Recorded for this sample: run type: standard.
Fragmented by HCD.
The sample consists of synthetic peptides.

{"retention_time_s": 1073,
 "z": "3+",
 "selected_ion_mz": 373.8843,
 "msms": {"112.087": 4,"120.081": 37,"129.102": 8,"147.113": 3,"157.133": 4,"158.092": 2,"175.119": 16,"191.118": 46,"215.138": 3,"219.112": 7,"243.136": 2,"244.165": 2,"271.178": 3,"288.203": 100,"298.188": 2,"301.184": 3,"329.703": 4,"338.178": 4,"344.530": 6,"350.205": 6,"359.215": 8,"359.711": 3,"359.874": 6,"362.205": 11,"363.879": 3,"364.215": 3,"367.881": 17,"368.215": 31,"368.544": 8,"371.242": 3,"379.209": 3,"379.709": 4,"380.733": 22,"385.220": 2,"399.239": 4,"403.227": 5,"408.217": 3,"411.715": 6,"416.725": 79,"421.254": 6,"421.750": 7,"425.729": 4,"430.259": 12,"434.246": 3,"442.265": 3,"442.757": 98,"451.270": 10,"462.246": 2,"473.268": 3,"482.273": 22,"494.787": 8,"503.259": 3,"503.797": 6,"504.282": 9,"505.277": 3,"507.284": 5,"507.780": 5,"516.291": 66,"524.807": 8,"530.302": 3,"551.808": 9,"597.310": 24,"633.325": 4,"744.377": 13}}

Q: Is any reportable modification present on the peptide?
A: No modifications to list.

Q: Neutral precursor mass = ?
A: Multiplying (m/z − 1.00728) by 3 gives a neutral mass of 1118.631 Da.

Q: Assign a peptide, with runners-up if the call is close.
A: AFSRVRDLR
Certainty: very high, 99%

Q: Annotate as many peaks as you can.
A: 175.119 (y1 +R); 288.203 (y2 +L); 403.227 (y3 +D); 329.703 (y5^2+ +VR); 451.270 (y7^2+ +SR); 301.184 (y7^3+); 524.807 (y8^2+ +F); 219.112 (b2 +AF); 462.246 (b4 +SR); 359.215 (b6^2+ +VR); 416.725 (b7^2+ +D); 473.268 (b8^2+ +L); 158.092 (y1-NH3); 271.178 (y2-NH3); 385.220 (y3-H2O); 399.239 (y6-NH3^2+); 442.265 (y7-H2O^2+); 442.757 (y7-NH3^2+); 516.291 (y8-NH3^2+); 350.205 (b6-H2O^2+); 408.217 (b7-NH3^2+); 191.118 (a2); 367.881 (p-H2O^3+); 112.087 (immonium R-NH3); 120.081 (immonium F)